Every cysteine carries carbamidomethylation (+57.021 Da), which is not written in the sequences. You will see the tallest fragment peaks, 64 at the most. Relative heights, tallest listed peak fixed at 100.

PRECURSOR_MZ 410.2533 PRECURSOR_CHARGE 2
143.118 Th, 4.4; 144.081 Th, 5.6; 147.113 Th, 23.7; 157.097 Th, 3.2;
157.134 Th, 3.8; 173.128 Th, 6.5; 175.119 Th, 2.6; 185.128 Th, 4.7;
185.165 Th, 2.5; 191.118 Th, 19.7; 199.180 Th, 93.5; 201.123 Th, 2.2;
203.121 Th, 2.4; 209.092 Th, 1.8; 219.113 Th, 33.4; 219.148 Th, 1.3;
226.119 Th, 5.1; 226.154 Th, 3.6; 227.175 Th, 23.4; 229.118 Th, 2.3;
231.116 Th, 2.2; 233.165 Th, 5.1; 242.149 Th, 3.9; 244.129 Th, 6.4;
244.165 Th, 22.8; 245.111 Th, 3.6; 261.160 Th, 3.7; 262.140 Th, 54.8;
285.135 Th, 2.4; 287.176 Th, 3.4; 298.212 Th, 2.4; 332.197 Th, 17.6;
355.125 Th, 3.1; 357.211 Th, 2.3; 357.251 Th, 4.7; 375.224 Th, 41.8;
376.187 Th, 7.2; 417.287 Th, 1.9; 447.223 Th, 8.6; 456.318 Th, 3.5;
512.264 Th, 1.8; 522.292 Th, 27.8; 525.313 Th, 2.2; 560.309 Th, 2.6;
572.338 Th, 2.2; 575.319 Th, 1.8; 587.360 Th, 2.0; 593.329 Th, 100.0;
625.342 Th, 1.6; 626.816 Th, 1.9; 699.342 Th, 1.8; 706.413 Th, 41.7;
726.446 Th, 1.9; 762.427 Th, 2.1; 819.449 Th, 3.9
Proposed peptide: LLAFLDK
Assignment confidence: confident, 99%
PTMs: none
Chemical formula: C40H66N8O10
Calculated mass: 818.4902 Da
Residues the ladder does not order: none
Ions assigned: 593.329 is y5, 199.180 is a2, 262.140 is y2, 375.224 is y3, 706.413 is y6, 219.113 is internal-AF, 522.292 is y4, 147.113 is y1, 227.175 is b2, 191.118 is internal-AF-28, 332.197 is internal-LAF, 447.223 is internal-AFLD, 376.187 is internal-FLD, 244.129 is y2-18, 233.165 is internal-FL-28, 185.128 is internal-LA, 157.134 is internal-LA-28, 261.160 is internal-FL, 245.111 is y2-17, 298.212 is b3, 357.211 is y3-18, 229.118 is internal-LD, 201.123 is internal-LD-28, 575.319 is y5-18

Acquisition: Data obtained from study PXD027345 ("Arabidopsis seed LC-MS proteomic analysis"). Sampled organism(s): Arabidopsis thaliana. Proteins were subjected to digestion with trypsin. These are HCD spectra acquired on Q Exactive HF.